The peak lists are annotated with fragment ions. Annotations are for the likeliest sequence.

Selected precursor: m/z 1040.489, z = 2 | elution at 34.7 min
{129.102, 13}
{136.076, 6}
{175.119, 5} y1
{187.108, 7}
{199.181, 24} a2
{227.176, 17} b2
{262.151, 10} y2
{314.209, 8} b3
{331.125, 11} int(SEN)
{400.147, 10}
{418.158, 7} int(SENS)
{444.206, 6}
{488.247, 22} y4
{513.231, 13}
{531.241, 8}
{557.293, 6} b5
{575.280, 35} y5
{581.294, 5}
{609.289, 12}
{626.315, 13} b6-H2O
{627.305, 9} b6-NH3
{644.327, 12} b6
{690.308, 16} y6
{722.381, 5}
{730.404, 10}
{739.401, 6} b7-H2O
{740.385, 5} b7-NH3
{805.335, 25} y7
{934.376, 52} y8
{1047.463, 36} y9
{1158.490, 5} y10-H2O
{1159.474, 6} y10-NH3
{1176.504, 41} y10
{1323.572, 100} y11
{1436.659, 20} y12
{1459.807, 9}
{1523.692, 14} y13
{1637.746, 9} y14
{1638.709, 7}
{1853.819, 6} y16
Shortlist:
1. ILSENSIFEIEDDSPESR 0.99
Chemical formula: C88H138N22O36
Cleavages seen: 15 of 17
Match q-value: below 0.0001
Protein match: S-adenosyl-L-methionine-dependent tRNA 4-demethylwyosine synthase (taw1, Q6LXB2)
Measured neutral mass: 2078.963 Da
Residues the ladder does not order: P15-E16

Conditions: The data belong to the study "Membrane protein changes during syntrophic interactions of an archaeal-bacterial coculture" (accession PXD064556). Species listed for the study: Nitratidesulfovibrio vulgaris str. Hildenborough and Methanococcus maripaludis S2. Sample conditions: treatment: monoculture; material: whole cells; medium: CCMA medium, anaerobic, 37 °C; time: stationary phase. The digesting enzyme was trypsin. Which instrument and fragmentation? Orbitrap Exploris 480 and HCD.